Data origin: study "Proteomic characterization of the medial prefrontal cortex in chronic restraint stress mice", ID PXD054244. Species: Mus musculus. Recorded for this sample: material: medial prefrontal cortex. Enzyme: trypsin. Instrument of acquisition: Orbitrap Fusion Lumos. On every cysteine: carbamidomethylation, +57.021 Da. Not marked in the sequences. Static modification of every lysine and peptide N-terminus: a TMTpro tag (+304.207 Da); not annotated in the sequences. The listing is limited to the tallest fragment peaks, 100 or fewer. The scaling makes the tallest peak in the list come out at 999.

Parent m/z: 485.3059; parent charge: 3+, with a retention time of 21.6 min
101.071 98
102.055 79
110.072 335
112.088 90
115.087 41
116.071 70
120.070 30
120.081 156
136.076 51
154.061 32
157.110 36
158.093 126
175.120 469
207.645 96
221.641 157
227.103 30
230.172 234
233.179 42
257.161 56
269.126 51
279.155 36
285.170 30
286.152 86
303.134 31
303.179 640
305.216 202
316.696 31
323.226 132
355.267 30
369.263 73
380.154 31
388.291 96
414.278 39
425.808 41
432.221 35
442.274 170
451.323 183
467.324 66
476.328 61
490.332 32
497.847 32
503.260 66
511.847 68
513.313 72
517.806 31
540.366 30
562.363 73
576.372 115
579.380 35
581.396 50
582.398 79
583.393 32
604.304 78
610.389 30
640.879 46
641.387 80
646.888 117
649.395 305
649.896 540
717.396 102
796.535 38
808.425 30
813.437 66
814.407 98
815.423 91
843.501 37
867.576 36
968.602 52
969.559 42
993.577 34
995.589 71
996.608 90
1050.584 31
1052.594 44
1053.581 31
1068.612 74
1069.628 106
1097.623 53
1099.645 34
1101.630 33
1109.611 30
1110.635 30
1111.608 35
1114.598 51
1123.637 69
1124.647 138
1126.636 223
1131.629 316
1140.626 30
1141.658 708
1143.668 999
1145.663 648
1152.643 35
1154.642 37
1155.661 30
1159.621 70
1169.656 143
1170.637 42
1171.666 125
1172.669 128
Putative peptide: KLTAEQR (99%)
Modifications: only the fixed ones
Theoretical neutral mass: 1452.8910 Da
Precursor mass error: +3.4 ppm
Share of listed intensity explained: 23%
Bonds covered: 6 of 6
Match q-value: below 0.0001
Source protein: U4/U6 small nuclear ribonucleoprotein Prp3 (Prpf3, Q922U1)
Protein positions: 519-525
Neutral mass: 1452.896 Da
Fragment matches: 303.179 [y2], 175.120 [y1], 305.216 [intact tag], 158.093 [y1-NH3], 576.372 [b5²⁺], 717.396 [y6], 101.071 [immonium Q], 112.088 [immonium R-NH3], 286.152 [y2-NH3], 102.055 [immonium E], 604.304 [y5], 369.263 [b1²⁺], 511.847 [b4²⁺], 503.260 [y4], 467.324 [b3-H2O²⁺], 476.328 [b3²⁺], 425.808 [b2²⁺], 157.110 [y1-H2O], 432.221 [y3], 285.170 [y2-H2O]